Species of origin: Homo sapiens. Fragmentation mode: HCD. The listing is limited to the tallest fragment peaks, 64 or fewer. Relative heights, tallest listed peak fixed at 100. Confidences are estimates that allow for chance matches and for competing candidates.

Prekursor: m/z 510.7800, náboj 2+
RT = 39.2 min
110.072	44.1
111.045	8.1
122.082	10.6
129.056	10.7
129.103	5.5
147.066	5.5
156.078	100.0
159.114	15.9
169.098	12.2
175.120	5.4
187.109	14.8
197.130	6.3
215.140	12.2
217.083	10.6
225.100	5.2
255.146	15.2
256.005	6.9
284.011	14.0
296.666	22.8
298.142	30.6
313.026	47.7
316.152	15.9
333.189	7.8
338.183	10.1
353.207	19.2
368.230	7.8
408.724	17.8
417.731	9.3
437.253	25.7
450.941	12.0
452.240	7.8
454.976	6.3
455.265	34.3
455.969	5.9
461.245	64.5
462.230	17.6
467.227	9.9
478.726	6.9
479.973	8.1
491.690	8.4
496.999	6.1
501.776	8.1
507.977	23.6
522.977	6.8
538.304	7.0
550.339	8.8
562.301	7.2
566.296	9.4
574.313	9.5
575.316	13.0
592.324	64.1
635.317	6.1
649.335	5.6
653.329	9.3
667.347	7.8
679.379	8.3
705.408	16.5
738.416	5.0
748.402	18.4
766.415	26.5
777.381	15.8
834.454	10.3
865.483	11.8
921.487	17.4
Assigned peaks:
* 156.078 = y1 +H
* 255.146 = y2 +V
* 368.230 = y3 +L
* 455.265 = y4 +S
* 592.324 = y5 +H
* 296.666 = y5++
* 705.408 = y6 +I
* 353.207 = y6++
* 834.454 = y7 +E
* 417.731 = y7++
* 921.487 = y8 +S
* 461.245 = y8++
* 187.109 = b2 +VS
* 316.152 = b3 +E
* 566.296 = b5 +IH
* 653.329 = b6 +S
* 766.415 = b7 +L
* 865.483 = b8 +V
* 437.253 = y4-H2O
* 574.313 = y5-H2O
* 408.724 = y7-H2O++
* 452.240 = y8-H2O++
* 169.098 = b2-H2O
* 298.142 = b3-H2O
* 635.317 = b6-H2O
* 748.402 = b7-H2O
* 159.114 = a2
* 538.304 = a5
* 738.416 = a7
* 501.776 = parent-H2O++
* 217.083 = SE internal
* 225.100 = HS internal
* 338.183 = IHS internal
* 467.227 = SEIH internal
* 110.072 = immonium H
Putative peptide: VSEIHSLVH, 0.99
Calculated mass: 1019.5400 Da
Precursor error: +5.3 ppm
Intensity explained: 70%
Precursor neutral mass: 1019.545 Da
Residues the ladder does not order: none